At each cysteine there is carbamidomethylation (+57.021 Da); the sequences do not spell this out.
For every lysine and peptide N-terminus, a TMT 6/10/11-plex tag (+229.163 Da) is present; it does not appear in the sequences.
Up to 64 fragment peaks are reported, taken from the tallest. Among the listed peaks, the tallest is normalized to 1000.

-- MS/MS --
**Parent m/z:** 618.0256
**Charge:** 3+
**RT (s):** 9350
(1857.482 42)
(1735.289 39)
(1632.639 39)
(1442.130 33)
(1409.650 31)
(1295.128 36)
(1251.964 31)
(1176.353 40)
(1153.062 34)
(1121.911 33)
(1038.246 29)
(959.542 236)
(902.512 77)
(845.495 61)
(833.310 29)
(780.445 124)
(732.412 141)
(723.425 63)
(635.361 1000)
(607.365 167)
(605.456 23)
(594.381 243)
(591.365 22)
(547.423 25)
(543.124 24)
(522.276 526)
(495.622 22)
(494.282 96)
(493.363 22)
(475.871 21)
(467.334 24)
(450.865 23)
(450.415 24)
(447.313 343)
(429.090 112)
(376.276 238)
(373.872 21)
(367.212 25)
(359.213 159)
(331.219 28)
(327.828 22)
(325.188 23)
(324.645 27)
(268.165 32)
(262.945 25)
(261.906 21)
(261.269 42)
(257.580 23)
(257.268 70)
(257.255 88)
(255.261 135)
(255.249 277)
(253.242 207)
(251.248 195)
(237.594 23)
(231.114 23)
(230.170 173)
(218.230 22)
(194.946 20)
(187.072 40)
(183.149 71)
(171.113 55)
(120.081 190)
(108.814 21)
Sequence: EYLPIGGLGEFAK
Confidence in the match: high
Calculated monoisotopic mass: 1851.0548 Da | Bond coverage: 12 of 12 | From protein: Aspartate aminotransferase (A0A3Q2FD41) | Protein's organism: Cyprinodon variegatus
Assignments:
y1 +K: 376.276
y2 +A: 447.313
y3 +F: 594.381
y4 +E: 723.425
y5 +G: 780.445
b1 +E: 359.213
b2 +Y: 522.276
b3 +L: 635.361
b4 +P: 732.412
b5 +I: 845.495
b6 +G: 902.512
b7 +G: 959.542
a1: 331.219
a2: 494.282
a3: 607.365
internal IG: 171.113
internal GE: 187.072
internal PIG: 268.165
internal PIGG: 325.188
immonium F: 120.081
tag ion: 230.170

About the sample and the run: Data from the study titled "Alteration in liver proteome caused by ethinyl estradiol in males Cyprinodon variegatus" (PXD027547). Biological source: Cyprinodon variegatus. Recorded for this sample: run type: fraction series; material: liver; sex: male; TMT mix: 5 ethinyl estradiol 100 ng/L pools and 5 solvent control (DMSO) pools; time: 7 days exposure. Proteolysis: trypsin. Instrument: LTQ Orbitrap Elite.